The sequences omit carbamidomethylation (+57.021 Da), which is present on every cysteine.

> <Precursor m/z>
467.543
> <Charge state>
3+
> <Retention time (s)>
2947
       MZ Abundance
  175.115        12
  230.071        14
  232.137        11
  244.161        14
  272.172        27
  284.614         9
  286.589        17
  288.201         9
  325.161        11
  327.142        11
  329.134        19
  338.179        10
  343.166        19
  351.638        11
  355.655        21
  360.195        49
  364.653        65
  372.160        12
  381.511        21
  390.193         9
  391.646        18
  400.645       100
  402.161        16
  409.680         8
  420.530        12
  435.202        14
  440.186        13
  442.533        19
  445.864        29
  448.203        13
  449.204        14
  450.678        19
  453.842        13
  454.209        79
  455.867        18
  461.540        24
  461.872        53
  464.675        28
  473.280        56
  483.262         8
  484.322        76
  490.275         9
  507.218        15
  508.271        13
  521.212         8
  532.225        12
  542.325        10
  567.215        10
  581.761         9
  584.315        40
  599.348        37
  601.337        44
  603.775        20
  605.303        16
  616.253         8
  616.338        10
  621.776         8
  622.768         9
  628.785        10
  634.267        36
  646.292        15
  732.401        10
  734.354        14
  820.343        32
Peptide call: GSNFQLDQLQGR with a calcium ion in place of two protons (+37.947 Da) (unlocalised)
How sure: 0.40
Also possible: another sequence or form, 0.60
Neutral mass: 1399.607 Da
Explained peaks:
175.115 y1
232.137 y2
343.166 y3-NH3
360.195 y3
381.511 y9^3
461.540 parent-H2O^3
461.872 parent-NH3^3
473.280 y4
584.315 y5-NH3
601.337 y5
628.785 y10^2

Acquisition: Proteolysis: trypsin. For these measurements the instrument was impact II.